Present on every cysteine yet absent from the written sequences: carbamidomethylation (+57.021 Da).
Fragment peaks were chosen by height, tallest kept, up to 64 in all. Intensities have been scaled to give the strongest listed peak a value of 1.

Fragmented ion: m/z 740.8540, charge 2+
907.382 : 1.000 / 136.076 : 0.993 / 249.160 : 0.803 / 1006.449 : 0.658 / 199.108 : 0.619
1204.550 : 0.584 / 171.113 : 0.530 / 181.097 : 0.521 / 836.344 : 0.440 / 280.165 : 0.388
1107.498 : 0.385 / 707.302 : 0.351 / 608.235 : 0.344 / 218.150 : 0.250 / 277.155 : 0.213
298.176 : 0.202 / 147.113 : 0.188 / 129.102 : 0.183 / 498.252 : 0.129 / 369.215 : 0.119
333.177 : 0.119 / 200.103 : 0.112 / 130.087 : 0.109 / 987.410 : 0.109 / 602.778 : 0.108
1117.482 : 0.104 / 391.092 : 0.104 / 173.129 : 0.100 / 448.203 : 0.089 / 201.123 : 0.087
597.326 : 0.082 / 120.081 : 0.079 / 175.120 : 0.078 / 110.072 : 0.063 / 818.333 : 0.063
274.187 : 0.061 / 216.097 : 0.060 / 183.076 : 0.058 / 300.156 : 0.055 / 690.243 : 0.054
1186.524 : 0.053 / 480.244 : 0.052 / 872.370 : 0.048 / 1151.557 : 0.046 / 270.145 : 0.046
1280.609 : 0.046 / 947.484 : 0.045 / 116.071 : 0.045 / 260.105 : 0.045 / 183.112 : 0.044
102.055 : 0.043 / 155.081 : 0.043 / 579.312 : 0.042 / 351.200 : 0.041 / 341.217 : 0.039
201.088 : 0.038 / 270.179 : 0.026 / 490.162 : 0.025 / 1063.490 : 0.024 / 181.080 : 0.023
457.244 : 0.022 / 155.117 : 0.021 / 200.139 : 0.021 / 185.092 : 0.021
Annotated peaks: 102.055 -> imm(E); 129.102 -> y1-H2O; 130.087 -> y1-NH3; 136.076 -> imm(Y); 147.113 -> y1; 171.113 -> VA internal; 181.097 -> PT-H2O internal; 183.076 -> AE-H2O internal; 199.108 -> PT internal; 200.139 -> y2-H2O; 201.088 -> AE internal; 201.123 -> y2-NH3; 218.150 -> y2; 249.160 -> a2; 260.105 -> VC internal; 277.155 -> b2; 280.165 -> PTV-H2O internal; 298.176 -> PTV internal; 300.156 -> VAE internal; 333.177 -> y3; 369.215 -> PTVA internal; 391.092 -> CDD internal; 448.203 -> y4; 457.244 -> b4-H2O; 490.162 -> VCDD internal; 498.252 -> PTVAE internal; 597.326 -> PTVAEV internal; 602.778 -> y11 2+; 608.235 -> y5; 707.302 -> y6; 818.333 -> y7-H2O; 836.344 -> y7; 907.382 -> y8; 1006.449 -> y9; 1107.498 -> y10; 1204.550 -> y11
Possible sequences:
  IYPTVAEVCDDAK - 99%
PTMs: only the fixed ones
Formula: C64H101N15O23S
Precursor error: +1.3 ppm
Matched intensity: 87%
Bonds covered: 11 of 12
Protein: Cadherin-13 (CDH13, P55290)
Measured neutral mass: 1479.693 Da
Stretches of unproven order: I1-Y2

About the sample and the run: Source organism: Homo sapiens. Conditions of this sample: material: cell line; strain: JHOS2. The fragmentation method was HCD.